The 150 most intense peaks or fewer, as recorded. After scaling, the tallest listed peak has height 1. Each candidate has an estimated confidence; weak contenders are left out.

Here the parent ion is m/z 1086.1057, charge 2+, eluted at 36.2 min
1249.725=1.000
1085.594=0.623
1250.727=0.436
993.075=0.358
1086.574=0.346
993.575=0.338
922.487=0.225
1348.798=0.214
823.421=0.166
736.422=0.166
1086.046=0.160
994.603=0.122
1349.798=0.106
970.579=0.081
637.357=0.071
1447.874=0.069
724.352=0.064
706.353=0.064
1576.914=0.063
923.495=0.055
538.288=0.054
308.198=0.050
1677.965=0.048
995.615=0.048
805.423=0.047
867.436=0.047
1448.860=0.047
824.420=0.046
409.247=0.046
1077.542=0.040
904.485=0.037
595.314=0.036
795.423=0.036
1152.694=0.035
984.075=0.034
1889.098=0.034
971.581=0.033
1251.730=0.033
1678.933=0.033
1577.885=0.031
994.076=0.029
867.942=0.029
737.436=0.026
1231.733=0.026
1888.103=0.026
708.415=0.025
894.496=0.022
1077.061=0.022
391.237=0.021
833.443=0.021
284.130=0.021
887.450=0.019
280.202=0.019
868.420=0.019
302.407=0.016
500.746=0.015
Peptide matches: {"DAPPLTEVVPGTPAPLSALVAR": "probable"}
Molecular formula: C98H163N25O30; Bond coverage: 9 of 21; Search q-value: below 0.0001
Identified fragments:
m/z 1249.725: y13+
m/z 1250.727: y13+ 13C
m/z 993.075: y20++
m/z 993.575: y20++ 13C
m/z 922.487: b9+
m/z 1348.798: y14+
m/z 823.421: b8+
m/z 994.603: y10+
m/z 1349.798: y14+ 13C
m/z 637.357: int. PPLTEV
m/z 1447.874: y15+
m/z 724.352: b7+
m/z 706.353: b7-H2O+
m/z 1576.914: y16+
m/z 923.495: b9+ 13C
m/z 538.288: int. PPLTE
m/z 308.198: int. PPL
m/z 1677.965: y17+
m/z 995.615: y10+ 13C
m/z 805.423: b8-H2O+
m/z 824.420: b8+ 13C
m/z 409.247: int. PPLT
m/z 904.485: b9-H2O+
m/z 595.314: b6+
m/z 795.423: a8+
m/z 1152.694: y12+
m/z 984.075: y20-H2O++
m/z 1889.098: y19+ 13C
m/z 1251.730: y13+ 13C2
m/z 994.076: y20++ 13C2
m/z 1231.733: y13-H2O+
m/z 1888.103: y19+
m/z 894.496: a9+
m/z 284.130: b3+

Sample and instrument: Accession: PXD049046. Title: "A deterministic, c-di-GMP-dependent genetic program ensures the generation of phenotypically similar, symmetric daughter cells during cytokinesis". Sample origin: Myxococcus xanthus. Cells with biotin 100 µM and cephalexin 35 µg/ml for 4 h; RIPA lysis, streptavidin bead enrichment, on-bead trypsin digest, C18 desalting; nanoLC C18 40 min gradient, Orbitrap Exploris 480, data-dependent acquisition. Conditions of this sample: material: cells; treatment: biotin 100 µM and cephalexin 35 µg/ml; time: 4 h; medium: 1% CTT liquid medium; extract: streptavidin enrichment of biotinylated proteins, on-bead tryptic digest. The sample was digested using trypsin. MS/MS on Orbitrap Exploris 480, fragmentation by HCD.